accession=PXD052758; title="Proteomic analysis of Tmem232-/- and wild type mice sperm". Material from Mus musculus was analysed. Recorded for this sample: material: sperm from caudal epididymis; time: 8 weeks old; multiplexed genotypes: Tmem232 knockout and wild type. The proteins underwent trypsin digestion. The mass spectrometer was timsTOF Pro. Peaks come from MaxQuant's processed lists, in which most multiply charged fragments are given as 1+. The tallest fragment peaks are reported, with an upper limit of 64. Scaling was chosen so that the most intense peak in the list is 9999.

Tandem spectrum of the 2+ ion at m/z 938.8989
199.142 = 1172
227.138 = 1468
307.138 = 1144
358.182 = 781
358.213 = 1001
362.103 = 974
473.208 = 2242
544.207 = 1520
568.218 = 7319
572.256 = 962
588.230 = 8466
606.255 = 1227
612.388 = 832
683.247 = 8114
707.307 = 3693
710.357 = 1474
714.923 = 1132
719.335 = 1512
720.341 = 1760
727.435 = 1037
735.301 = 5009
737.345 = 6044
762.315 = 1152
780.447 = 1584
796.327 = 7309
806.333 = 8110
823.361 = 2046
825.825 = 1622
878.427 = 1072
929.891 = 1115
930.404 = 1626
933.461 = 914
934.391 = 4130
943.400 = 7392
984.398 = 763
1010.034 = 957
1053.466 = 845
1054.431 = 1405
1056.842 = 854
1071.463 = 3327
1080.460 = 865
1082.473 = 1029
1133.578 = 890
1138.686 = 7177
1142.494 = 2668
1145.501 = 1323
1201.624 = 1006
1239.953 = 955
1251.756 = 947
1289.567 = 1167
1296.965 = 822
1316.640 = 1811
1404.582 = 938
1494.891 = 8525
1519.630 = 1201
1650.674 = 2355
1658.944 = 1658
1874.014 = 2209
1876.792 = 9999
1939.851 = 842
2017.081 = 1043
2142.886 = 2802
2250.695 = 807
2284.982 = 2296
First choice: (+26.02)-TVMDDFAQFLDTC(+57.02)C(+57.02)K
How sure: 90%
Cleavages seen: 11 of 14
From protein: Albumin (Alb, P07724)
Observed mass: 1875.783 Da
Residues whose order the peaks leave open: T1-V2, T12-C13, C14-K15
Peak assignments:
199.142 = 1172 a2+
227.138 = 1468 b2+
307.138 = 1144 y2+
358.182 = 781 b3+
358.213 = 1001 unassigned
362.103 = 974 int(MDD)
473.208 = 2242 b4+
544.207 = 1520 unassigned
568.218 = 7319 y4+
572.256 = 962 unassigned
588.230 = 8466 b5+
606.255 = 1227 unassigned
612.388 = 832 unassigned
683.247 = 8114 y5+
707.307 = 3693 a6+
710.357 = 1474 unassigned
714.923 = 1132 unassigned
719.335 = 1512 unassigned
720.341 = 1760 unassigned
727.435 = 1037 unassigned
735.301 = 5009 b6+
737.345 = 6044 unassigned
762.315 = 1152 unassigned
780.447 = 1584 unassigned
796.327 = 7309 y6+
806.333 = 8110 b7+
823.361 = 2046 unassigned
825.825 = 1622 y13++
878.427 = 1072 unassigned
929.891 = 1115 precursor-H2O++
930.404 = 1626 precursor-NH3++
933.461 = 914 unassigned
934.391 = 4130 b8+
943.400 = 7392 y7+
984.398 = 763 unassigned
1010.034 = 957 unassigned
1053.466 = 845 y8-H2O+
1054.431 = 1405 y8-NH3+
1056.842 = 854 unassigned
1071.463 = 3327 y8+
1080.460 = 865 unassigned
1082.473 = 1029 unassigned
1133.578 = 890 unassigned
1138.686 = 7177 unassigned
1142.494 = 2668 y9+
1145.501 = 1323 unassigned
1201.624 = 1006 unassigned
1239.953 = 955 unassigned
1251.756 = 947 unassigned
1289.567 = 1167 y10+
1296.965 = 822 unassigned
1316.640 = 1811 unassigned
1404.582 = 938 y11+
1494.891 = 8525 unassigned
1519.630 = 1201 y12+
1650.674 = 2355 y13+
1658.944 = 1658 unassigned
1874.014 = 2209 unassigned
1876.792 = 9999 precursor+
1939.851 = 842 unassigned
2017.081 = 1043 unassigned
2142.886 = 2802 unassigned
2250.695 = 807 unassigned
2284.982 = 2296 unassigned